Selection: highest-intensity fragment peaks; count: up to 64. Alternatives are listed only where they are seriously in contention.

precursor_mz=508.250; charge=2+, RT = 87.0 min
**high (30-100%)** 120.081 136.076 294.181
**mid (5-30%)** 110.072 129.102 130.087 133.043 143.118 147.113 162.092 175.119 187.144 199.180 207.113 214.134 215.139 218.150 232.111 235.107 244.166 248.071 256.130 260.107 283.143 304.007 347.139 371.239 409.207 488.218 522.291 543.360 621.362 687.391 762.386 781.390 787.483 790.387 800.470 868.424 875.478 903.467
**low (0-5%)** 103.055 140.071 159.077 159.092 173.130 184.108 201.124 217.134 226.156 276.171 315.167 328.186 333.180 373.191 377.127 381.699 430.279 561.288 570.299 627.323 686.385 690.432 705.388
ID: FSC[Carbamidomethyl]VLDFK, 99%
Mods: carbamidomethylation on C3; Formula: C47H70N10O13S; Monoisotopic mass: 1014.4845 Da; Share of listed intensity explained: 54%; From protein: SAM-dependent methyltransferase (HCBAA847_2171, A0AAI8QH65); Location: 116-123; Taxon: Helicobacter cinaedi; Measured neutral mass: 1014.485 Da; Residues the ladder does not order: none
Fragment ions: 120.081: immonium F; 129.102: y1-18; 130.087: y1-17; 133.043: immonium C(cam); 147.113: y1; 207.113: a2; 232.111: internal-C[Carbamidomethyl]V-28; 235.107: b2; 248.071: internal-SC[Carbamidomethyl]; 260.107: internal-C[Carbamidomethyl]V; 276.171: y2-18; 294.181: y2; 328.186: internal-VLD; 347.139: internal-SC[Carbamidomethyl]V; 373.191: internal-C[Carbamidomethyl]VL; 377.127: b3-18; 409.207: y3; 488.218: internal-C[Carbamidomethyl]VLD; 522.291: y4; 621.362: y5; 781.390: y6; 868.424: y7
Further peaks fit a co-eluting peptide: QTPFLALAR/2 at m/z 508.80, with 175.119: y1; 430.279: y4; 543.360: y5; 690.432: y6; 787.483: y7

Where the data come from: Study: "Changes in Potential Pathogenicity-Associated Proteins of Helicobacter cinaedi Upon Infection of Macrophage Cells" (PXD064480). Organism(s): Helicobacter cinaedi CCUG 18818 = ATCC BAA-847. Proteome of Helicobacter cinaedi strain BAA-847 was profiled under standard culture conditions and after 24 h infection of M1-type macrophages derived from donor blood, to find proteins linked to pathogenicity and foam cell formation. Proteins were subjected to digestion with trypsin. Mass spectrometer used: Q Exactive HF.